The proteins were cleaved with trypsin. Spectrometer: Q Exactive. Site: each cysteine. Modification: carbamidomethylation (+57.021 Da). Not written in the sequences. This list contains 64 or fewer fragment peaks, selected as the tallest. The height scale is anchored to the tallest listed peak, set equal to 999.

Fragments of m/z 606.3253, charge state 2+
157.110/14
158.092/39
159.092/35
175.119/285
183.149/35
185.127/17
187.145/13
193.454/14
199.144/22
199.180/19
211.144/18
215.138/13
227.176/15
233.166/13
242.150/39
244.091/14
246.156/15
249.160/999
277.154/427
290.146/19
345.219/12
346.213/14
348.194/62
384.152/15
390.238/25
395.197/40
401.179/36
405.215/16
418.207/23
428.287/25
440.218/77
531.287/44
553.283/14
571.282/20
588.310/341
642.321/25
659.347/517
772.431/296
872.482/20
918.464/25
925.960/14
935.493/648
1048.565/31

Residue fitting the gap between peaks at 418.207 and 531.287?
The observed gap, 113.080, agrees with the residue mass of leucine or isoleucine (L/I), 113.084.

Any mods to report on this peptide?
The answer is no.

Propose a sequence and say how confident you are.
YIYLAGLQDR (99%)

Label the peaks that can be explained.
157.110 = y1-18 | 158.092 = y1-17 | 175.119 = y1 | 185.127 = internal LA | 242.150 = internal LQ | 244.091 = internal QD | 249.160 = a2 | 277.154 = b2 | 290.146 = y2 | 348.194 = internal YLA | 390.238 = internal IYL | 401.179 = y3-17 | 405.215 = internal YLAG | 418.207 = y3 | 440.218 = b3 | 531.287 = y4 | 571.282 = y5-17 | 588.310 = y5 | 642.321 = y6-17 | 659.347 = y6 | 772.431 = y7 | 918.464 = y8-17 | 935.493 = y8

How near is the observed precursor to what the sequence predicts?
By calculation the m/z is 606.3246, which means an error of +1.2 ppm.